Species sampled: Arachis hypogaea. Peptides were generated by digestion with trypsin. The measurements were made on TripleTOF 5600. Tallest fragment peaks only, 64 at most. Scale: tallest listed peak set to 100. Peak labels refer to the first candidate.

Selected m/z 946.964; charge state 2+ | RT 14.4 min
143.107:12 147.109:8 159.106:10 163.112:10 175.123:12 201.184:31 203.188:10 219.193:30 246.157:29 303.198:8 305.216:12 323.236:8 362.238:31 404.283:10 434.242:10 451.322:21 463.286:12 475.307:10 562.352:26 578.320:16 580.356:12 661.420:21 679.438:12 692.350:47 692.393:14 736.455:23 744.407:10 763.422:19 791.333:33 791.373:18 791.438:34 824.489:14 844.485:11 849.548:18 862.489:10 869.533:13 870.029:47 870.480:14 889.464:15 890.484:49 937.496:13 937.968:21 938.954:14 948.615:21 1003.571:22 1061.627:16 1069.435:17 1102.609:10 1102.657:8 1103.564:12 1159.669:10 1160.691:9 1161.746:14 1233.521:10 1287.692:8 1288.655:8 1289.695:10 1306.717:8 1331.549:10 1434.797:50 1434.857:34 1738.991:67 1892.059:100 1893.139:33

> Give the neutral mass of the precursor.
From (m/z − 1.00728) × 2 we get 1891.913 Da.

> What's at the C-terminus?
R, arginine.

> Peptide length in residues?
Residue count: 14.

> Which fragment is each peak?
246.16 y2 | 791.33 y7 | 1069.44 y9 | 1331.55 y11 | 362.24 b1 | 463.29 b2 | 562.35 b3 | 661.42 b4 | 824.49 b5 | 937.97 p-H2O^2 | 305.22 tag ion

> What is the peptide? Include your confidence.
(+304.21)-GTVVYYDGQMNDAR 0.99

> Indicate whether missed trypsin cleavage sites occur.
No missed sites.

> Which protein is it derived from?
glycerol-3-phosphate dehydrogenase (Ahy_B09g098883, A0A444XT88), residues 360 to 373 (shared; other genes: 3).

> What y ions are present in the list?
y2, y7, y9 and y11.

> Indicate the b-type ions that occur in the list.
b1, b2, b3, b4 and b5.